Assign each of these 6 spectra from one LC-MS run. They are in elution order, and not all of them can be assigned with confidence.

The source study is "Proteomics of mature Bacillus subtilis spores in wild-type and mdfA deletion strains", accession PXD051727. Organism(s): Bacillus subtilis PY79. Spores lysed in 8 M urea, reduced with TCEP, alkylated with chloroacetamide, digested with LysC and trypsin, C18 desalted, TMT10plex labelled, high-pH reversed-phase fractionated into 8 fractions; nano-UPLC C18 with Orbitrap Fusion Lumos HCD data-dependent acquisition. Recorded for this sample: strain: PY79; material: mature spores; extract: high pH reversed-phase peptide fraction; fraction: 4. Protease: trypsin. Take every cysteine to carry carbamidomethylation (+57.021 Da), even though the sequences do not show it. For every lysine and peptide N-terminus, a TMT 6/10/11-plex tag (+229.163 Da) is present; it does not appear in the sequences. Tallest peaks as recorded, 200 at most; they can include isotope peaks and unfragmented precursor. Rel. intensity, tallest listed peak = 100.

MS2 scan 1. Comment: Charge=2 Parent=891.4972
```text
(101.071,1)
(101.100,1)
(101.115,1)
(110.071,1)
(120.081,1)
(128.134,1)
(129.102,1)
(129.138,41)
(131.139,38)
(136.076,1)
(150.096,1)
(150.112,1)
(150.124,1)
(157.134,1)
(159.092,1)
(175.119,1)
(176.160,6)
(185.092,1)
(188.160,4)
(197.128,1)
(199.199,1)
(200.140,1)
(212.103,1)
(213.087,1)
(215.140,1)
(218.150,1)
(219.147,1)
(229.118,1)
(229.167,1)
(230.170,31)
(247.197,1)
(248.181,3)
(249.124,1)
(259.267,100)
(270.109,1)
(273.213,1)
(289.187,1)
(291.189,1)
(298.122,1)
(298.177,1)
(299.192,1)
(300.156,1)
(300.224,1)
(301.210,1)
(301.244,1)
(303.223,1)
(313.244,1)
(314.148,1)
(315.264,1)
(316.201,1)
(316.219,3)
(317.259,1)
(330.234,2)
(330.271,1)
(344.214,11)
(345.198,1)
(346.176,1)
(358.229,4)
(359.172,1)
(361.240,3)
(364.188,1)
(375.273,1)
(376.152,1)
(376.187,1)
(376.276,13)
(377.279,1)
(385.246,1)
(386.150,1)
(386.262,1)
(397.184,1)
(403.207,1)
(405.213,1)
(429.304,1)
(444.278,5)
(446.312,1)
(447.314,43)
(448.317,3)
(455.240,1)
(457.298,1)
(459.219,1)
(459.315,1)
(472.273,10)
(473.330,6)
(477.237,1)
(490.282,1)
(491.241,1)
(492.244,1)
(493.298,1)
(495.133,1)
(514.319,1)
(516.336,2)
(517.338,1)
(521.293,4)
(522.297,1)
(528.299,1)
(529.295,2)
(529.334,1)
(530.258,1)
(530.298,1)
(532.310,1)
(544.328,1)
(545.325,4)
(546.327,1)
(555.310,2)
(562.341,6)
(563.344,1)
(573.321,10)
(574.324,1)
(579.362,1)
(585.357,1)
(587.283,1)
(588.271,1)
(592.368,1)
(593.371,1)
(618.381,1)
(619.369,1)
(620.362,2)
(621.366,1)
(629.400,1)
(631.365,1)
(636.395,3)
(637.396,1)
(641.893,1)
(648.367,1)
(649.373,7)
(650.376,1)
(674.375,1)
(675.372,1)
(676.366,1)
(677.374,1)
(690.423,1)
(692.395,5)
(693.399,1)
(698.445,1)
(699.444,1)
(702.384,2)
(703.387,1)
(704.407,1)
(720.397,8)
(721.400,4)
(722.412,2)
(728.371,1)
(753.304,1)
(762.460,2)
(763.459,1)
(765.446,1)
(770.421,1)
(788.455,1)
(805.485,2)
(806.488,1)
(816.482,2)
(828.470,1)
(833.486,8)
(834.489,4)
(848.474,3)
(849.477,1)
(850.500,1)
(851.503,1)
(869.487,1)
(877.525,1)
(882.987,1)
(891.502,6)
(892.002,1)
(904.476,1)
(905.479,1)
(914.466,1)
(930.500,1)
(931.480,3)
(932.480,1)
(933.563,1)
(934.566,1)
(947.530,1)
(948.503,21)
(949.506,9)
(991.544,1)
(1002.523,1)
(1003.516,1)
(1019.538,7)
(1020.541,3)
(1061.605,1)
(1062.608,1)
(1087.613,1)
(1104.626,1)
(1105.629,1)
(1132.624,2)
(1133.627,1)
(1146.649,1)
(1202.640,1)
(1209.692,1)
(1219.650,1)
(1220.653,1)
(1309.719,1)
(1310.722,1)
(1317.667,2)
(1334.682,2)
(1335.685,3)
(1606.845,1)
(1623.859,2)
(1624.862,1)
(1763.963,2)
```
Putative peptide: NQTFLDAISN[Deamidated]AK via the M+1 peak - 0.90
Chemical formula: C73[13C]8H131N17[15N]2O25
Protein match: 2,3-bisphosphoglycerate-independent phosphoglycerate mutase (gpmI, P39773)
Organism: Bacillus subtilis
Peak assignments: 101.071 immonium Q, 120.081 immonium F, 128.134 tag reporter, 129.138 tag reporter, 131.139 tag reporter, 229.118 internal-LD, 230.170 whole tag, 249.124 internal-TF, 300.156 internal-LDA, 316.219 a1, 344.214 b1, 376.187 internal-FLD, 376.276 y1, 377.279 y1 M+1, 429.304 y2-H2O, 444.278 a2, 447.314 y2, 448.317 y2 M+1, 472.273 b2, 477.237 internal-TFLD, 544.328 y3-H2O, 545.325 a3, 546.327 a3 M+1, 555.310 b3-H2O, 562.341 y3, 563.344 y3 M+1, 573.321 b3, 574.324 b3 M+1, 631.365 y4-H2O, 649.373 y4, 650.376 y4 M+1, 692.395 a4, 693.399 a4 M+1, 702.384 b4-H2O, 703.387 b4-H2O M+1, 720.397 b4, 721.400 b4 M+1, 762.460 y5, 763.459 y5 M+1, 931.480 b6-NH3, 932.480 b6-NH3 M+1, 948.503 b6, 949.506 b6 M+1, 991.544 a7, 1019.538 b7, 1020.541 b7 M+1, 1061.605 y8, 1062.608 y8 M+1, 1104.626 a8, 1105.629 a8 M+1, 1132.624 b8, 1133.627 b8 M+1, 1219.650 b9, 1220.653 b9 M+1, 1309.719 y10, 1310.722 y10 M+1, 1317.667 b10-NH3, 1334.682 b10, 1335.685 b10 M+1

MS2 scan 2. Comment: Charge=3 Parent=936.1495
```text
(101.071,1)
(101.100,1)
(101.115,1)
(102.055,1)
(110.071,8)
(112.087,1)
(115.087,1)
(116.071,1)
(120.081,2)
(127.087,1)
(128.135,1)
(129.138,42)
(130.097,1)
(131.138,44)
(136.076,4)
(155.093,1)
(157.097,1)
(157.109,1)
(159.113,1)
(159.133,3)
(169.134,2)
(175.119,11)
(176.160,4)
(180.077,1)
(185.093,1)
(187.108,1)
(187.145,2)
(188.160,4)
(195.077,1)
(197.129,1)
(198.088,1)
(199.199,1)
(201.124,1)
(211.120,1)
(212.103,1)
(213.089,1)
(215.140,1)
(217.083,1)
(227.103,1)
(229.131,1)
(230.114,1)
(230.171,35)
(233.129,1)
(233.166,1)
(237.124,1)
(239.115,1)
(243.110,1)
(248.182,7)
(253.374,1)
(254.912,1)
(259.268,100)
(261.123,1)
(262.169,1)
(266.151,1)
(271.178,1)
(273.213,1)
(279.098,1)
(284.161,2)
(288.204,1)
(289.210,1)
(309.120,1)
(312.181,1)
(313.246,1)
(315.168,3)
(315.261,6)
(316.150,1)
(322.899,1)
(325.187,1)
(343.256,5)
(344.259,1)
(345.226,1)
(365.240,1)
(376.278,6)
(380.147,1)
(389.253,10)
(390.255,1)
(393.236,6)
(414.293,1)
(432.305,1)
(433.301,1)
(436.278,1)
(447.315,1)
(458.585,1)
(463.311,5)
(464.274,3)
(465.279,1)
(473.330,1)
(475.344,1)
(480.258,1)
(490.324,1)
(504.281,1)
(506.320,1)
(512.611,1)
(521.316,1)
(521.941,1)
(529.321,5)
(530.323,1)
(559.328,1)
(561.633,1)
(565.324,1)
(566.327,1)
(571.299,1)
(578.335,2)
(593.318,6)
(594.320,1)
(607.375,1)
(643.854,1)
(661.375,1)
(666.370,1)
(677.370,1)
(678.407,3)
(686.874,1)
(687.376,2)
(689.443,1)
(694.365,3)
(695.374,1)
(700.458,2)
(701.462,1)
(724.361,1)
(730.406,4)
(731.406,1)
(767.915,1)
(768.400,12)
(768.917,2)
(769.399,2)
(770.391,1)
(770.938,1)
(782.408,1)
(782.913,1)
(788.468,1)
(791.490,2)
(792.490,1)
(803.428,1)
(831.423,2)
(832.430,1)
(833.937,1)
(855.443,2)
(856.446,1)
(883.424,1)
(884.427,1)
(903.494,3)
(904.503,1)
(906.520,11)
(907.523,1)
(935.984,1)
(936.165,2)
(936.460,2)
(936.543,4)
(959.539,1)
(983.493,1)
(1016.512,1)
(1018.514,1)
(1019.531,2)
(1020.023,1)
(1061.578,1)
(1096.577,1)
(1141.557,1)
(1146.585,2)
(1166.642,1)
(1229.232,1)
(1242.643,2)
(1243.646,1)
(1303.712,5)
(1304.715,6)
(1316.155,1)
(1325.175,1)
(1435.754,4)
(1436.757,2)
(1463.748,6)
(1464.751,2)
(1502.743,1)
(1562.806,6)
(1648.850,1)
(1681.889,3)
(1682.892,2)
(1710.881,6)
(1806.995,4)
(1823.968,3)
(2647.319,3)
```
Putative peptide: YAETHKDCVFLVDTYDTLR via the M+2 peak - 0.99
Chemical formula: C120[13C]8H196N28[15N]2O38S
Protein match: Nicotinate phosphoribosyltransferase (pncB, O32090)
Organism: Bacillus subtilis
Peak assignments: 102.055 immonium E, 110.071 immonium H, 112.087 immonium R-NH3, 120.081 immonium F, 128.135 tag reporter, 129.138 tag reporter, 131.138 tag reporter, 136.076 immonium Y, 157.109 y1-H2O, 175.119 y1, 230.171 whole tag, 271.178 y2-NH3, 288.204 y2, 289.210 y2 M+1, 316.150 internal-VDT, 365.240 a1, 380.147 internal-DTY, 389.253 y3, 390.255 y3 M+1, 393.236 b1, 436.278 a2, 464.274 b2, 465.279 b2 M+1, 504.281 y4, 565.324 a3, 566.327 a3 M+1, 593.318 b3, 594.320 b3 M+1, 643.854 b7-NH3^2, 666.370 a4, 694.365 b4, 695.374 b4 M+1, 768.400 y6, 769.399 y6 M+1, 770.391 internal-HKDC, 803.428 a5, 831.423 b5, 832.430 b5 M+1, 855.443 b10^2, 883.424 y7, 884.427 y7 M+1, 1242.643 y10, 1243.646 y10 M+1, 1303.712 b7, 1304.715 b7 M+1, 1435.754 a8, 1436.757 a8 M+1, 1463.748 b8, 1464.751 b8 M+1, 1562.806 b9

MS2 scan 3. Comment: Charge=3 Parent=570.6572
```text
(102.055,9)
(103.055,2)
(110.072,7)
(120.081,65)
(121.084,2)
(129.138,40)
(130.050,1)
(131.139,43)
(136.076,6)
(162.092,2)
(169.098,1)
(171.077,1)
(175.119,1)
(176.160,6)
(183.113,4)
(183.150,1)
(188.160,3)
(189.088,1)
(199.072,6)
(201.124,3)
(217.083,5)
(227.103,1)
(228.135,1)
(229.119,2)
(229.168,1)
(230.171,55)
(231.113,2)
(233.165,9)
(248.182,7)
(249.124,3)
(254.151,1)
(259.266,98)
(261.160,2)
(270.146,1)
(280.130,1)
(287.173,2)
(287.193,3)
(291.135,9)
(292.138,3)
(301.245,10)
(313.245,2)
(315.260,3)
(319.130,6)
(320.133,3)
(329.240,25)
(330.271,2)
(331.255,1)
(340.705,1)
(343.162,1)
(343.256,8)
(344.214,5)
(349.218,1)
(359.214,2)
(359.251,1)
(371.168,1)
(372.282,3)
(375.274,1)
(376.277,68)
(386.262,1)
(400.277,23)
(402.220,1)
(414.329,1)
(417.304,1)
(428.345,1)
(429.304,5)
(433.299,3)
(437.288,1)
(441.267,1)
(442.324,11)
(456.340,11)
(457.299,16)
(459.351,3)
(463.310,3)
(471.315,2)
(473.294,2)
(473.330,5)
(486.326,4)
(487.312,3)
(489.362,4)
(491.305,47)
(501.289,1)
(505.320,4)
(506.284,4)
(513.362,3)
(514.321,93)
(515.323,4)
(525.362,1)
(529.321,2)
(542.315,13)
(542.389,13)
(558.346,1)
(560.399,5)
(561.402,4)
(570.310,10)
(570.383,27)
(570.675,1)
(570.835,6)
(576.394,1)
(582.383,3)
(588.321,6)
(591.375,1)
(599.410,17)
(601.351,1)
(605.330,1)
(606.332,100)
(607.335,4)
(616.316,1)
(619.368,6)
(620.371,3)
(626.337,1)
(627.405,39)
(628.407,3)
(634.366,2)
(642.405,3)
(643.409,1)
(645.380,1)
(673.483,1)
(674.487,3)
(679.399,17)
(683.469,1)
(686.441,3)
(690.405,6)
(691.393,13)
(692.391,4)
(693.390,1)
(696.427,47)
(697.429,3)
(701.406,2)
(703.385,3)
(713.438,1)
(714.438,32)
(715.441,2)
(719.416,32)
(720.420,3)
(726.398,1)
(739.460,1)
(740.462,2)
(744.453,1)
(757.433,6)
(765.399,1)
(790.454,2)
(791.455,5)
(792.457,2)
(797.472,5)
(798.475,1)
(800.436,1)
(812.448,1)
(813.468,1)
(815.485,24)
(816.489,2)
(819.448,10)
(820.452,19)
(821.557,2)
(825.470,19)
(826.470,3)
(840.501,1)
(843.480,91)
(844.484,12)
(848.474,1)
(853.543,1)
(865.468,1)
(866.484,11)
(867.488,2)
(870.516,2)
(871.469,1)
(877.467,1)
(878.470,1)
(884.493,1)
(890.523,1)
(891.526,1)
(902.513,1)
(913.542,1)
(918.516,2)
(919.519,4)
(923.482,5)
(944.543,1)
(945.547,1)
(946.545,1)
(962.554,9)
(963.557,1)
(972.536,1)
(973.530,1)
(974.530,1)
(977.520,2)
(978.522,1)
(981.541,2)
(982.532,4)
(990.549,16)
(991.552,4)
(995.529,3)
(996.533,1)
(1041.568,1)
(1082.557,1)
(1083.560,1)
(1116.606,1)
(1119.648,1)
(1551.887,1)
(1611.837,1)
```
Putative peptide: VANISEFLDDK via the M+1 peak - 0.99
Chemical formula: C71[13C]8H127N15[15N]2O24
Protein match: Lipoate-protein ligase LplJ (lplJ, O07608)
Organism: Bacillus subtilis
Peak assignments: 102.055 immonium E, 120.081 immonium F, 121.084 immonium F M+1, 129.138 tag reporter, 131.139 tag reporter, 183.113 internal-IS-H2O, 189.088 internal-SE-CO, 199.072 internal-SE-H2O, 201.124 internal-IS, 217.083 internal-SE, 228.135 internal-NI, 229.119 internal-LD, 230.171 whole tag, 233.165 internal-FL-CO, 261.160 internal-FL, 301.245 a1, 329.240 b1, 359.251 y1-NH3, 372.282 a2, 376.277 y1, 400.277 b2, 473.294 y2-H2O, 486.326 a3, 491.305 y2, 514.321 b3, 515.323 b3 M+1, 588.321 y3-H2O, 599.410 a4, 606.332 y3, 607.335 y3 M+1, 627.405 b4, 628.407 b4 M+1, 686.441 a5, 696.427 b5-H2O, 697.429 b5-H2O M+1, 701.406 y4-H2O, 714.438 b5, 715.441 b5 M+1, 719.416 y4, 720.420 y4 M+1, 815.485 a6, 816.489 a6 M+1, 825.470 b6-H2O, 826.470 b6-H2O M+1, 843.480 b6, 844.484 b6 M+1, 848.474 y5-H2O, 866.484 y5, 867.488 y5 M+1, 962.554 a7, 963.557 a7 M+1, 972.536 b7-H2O, 973.530 b7-NH3, 974.530 b7-NH3 M+1, 977.520 y6-H2O, 978.522 y6-H2O M+1, 990.549 b7, 991.552 b7 M+1, 995.529 y6, 996.533 y6 M+1, 1082.557 y7, 1083.560 y7 M+1

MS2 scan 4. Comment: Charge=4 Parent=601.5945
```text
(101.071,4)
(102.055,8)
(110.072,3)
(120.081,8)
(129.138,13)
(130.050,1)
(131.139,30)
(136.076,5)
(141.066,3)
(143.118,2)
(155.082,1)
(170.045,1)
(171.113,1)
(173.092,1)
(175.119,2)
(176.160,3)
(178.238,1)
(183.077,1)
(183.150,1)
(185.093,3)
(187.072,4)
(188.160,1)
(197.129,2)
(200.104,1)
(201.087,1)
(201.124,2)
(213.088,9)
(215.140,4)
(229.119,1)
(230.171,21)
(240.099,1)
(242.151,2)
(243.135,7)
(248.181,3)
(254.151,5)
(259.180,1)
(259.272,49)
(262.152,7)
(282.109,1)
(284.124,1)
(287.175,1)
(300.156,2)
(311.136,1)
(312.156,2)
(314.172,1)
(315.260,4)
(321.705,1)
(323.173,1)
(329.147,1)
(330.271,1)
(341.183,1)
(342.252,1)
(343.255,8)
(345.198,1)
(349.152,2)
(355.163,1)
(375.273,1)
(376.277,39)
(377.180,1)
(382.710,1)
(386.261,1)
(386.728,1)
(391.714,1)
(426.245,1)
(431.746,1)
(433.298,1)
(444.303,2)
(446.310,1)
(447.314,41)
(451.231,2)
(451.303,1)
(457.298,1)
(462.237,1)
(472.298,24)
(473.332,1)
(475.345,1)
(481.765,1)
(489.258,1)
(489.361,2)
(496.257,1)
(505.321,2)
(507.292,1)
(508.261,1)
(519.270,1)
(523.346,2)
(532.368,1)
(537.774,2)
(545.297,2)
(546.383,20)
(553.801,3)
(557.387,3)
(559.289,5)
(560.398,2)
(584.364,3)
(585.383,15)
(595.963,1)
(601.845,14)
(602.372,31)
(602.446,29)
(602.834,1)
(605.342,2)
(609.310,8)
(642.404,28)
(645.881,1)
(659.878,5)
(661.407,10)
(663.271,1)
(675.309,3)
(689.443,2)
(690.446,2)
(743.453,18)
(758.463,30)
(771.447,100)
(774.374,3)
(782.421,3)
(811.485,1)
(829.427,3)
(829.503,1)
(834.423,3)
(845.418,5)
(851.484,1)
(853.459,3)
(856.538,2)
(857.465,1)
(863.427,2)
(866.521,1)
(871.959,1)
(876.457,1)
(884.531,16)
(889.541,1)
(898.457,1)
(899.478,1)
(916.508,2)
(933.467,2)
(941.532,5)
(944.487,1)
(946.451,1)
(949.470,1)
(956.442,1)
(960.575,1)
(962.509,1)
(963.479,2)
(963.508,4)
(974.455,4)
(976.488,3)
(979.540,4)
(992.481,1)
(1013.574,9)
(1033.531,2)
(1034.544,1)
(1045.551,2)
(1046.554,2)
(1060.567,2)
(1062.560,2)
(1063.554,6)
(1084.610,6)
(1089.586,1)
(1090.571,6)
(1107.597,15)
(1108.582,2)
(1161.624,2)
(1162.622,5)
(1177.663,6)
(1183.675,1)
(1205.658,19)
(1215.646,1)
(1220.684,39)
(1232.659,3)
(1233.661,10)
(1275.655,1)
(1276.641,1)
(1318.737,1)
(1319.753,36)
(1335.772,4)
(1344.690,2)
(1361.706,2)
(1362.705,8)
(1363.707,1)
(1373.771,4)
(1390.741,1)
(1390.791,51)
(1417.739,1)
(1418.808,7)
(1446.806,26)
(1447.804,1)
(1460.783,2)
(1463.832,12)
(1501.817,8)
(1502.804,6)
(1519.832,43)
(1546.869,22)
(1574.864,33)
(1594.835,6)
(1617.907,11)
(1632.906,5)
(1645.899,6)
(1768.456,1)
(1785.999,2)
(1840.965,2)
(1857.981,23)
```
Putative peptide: unassigned

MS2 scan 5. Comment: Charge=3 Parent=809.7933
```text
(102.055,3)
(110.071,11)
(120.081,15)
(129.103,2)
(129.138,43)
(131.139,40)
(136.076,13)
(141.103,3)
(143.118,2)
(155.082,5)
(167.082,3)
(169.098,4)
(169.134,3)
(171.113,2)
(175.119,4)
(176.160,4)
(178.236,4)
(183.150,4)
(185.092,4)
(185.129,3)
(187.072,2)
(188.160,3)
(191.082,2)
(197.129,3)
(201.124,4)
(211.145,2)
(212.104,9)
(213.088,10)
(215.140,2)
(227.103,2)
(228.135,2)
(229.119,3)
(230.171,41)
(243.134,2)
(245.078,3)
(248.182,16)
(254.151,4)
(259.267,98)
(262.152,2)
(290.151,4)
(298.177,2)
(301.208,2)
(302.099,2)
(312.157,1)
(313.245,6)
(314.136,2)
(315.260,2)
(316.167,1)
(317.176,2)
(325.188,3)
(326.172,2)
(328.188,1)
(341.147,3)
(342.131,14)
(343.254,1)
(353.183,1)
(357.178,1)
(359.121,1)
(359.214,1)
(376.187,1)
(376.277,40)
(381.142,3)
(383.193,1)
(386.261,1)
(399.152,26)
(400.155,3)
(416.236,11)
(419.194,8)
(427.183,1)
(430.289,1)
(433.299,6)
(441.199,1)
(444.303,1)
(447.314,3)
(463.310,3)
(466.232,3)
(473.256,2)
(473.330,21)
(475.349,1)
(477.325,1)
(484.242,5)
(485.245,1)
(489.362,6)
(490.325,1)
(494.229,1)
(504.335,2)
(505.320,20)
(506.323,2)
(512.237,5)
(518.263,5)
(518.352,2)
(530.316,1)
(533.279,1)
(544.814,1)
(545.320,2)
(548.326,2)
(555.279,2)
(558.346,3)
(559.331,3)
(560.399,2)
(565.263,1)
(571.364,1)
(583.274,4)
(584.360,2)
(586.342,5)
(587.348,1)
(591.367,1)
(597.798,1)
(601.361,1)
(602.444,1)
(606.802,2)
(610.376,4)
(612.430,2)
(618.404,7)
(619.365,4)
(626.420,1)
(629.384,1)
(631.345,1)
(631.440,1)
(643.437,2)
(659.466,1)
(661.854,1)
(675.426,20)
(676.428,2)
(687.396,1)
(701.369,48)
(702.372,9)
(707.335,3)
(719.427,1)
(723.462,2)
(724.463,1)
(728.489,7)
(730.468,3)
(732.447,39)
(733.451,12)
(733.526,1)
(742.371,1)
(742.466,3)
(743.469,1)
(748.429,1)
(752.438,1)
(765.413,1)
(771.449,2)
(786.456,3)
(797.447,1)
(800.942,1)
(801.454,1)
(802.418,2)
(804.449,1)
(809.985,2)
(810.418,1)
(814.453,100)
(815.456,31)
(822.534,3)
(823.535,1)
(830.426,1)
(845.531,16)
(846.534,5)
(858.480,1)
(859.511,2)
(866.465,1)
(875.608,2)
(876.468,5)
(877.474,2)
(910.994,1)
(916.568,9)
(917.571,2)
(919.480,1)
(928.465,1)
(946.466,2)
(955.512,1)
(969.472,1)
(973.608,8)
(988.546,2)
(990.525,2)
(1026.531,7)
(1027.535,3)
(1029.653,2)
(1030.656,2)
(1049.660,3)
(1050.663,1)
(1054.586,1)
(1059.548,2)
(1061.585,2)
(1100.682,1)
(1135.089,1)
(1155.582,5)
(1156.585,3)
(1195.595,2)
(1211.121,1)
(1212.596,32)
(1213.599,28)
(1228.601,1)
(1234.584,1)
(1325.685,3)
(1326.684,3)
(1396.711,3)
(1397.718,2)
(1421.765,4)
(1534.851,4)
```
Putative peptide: AN[Deamidated]GIDIPDEGLALALGGLEK via the M+2 peak - 0.90
Chemical formula: C102[13C]8H183N23[15N]2O35
Protein match: Penicillin-binding protein 1F (pbpF, P38050)
Organism: Bacillus subtilis
Peak assignments: 102.055 immonium E, 129.138 tag reporter, 131.139 tag reporter, 143.118 internal-GI-CO, 171.113 internal-GI, 183.150 internal-IP-CO, 185.092 internal-PD-CO, 185.129 internal-LA, 187.072 internal-EG, 201.124 internal-ID-CO, 211.145 internal-IP, 213.088 internal-PD, 215.140 internal-LE-CO, 228.135 internal-LGG, 229.119 internal-ID, 230.171 whole tag, 243.134 internal-LE, 245.078 internal-DE, 301.208 b1, 302.099 internal-DEG, 326.172 internal-DIP, 342.131 internal-PDE, 357.178 internal-GGLE, 376.277 y1, 399.152 internal-PDEG, 400.155 internal-PDEG M+1, 416.236 b2, 441.199 internal-DIPD, 473.256 b3, 505.320 y2, 506.323 y2 M+1, 512.237 internal-PDEGL, 558.346 a4, 583.274 internal-PDEGLA, 586.342 b4, 587.348 b4 M+1, 618.404 y3, 675.426 y4, 676.428 y4 M+1, 701.369 b5, 702.372 b5 M+1, 732.447 y5, 733.451 y5 M+1, 786.456 a6, 814.453 b6, 815.456 b6 M+1, 845.531 y6, 846.534 y6 M+1, 916.568 y7, 917.571 y7 M+1, 1026.531 b8, 1027.535 b8 M+1, 1029.653 y8, 1030.656 y8 M+1, 1100.682 y9, 1155.582 b9, 1156.585 b9 M+1, 1212.596 b10, 1213.599 b10 M+1, 1325.685 b11, 1326.684 b11 M+1, 1396.711 b12, 1397.718 b12 M+1

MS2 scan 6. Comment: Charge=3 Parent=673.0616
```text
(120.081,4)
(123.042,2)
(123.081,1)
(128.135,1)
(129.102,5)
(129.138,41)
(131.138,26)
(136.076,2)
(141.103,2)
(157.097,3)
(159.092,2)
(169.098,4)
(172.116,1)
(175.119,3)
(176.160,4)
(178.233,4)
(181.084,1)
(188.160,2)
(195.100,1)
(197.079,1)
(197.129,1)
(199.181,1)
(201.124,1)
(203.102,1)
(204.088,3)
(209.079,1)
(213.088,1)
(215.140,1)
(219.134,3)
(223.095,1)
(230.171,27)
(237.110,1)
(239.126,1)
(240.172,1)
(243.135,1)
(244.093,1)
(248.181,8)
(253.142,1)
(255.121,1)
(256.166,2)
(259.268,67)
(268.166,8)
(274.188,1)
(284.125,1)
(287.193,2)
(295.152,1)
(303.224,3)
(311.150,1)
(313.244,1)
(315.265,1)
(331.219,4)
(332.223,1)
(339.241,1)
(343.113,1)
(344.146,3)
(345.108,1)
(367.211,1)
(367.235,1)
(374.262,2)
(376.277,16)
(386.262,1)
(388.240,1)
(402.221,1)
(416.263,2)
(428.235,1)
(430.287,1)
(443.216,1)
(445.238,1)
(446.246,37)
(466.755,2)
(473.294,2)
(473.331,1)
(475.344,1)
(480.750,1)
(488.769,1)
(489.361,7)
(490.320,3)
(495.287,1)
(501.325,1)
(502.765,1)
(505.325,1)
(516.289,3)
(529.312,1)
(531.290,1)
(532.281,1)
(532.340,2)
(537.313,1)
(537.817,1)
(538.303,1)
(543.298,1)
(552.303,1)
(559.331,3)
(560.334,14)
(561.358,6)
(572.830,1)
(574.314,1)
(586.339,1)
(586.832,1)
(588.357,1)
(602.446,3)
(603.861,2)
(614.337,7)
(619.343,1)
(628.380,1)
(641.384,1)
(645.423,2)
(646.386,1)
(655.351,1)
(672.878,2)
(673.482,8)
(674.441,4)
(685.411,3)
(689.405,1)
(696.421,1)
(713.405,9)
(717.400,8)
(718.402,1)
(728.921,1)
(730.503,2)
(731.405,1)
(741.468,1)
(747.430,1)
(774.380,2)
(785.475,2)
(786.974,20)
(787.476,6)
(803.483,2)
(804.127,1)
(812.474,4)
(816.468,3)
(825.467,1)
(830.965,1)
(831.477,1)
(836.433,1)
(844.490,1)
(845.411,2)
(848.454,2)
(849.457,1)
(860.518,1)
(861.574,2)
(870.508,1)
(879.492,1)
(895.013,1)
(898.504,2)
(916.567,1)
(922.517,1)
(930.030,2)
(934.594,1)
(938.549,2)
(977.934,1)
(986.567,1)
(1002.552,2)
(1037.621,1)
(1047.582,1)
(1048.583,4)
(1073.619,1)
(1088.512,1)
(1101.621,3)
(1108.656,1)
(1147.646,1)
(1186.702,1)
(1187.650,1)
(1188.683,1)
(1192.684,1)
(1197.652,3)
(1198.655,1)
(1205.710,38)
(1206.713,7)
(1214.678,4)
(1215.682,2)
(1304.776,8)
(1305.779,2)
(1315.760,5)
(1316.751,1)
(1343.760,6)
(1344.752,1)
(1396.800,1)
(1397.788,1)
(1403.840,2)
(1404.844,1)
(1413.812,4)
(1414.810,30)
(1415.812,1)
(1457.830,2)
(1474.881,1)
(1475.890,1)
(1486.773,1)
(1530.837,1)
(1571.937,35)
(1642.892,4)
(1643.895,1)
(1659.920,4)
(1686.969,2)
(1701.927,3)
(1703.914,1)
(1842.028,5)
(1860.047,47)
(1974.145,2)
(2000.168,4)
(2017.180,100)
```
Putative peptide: no peptide assigned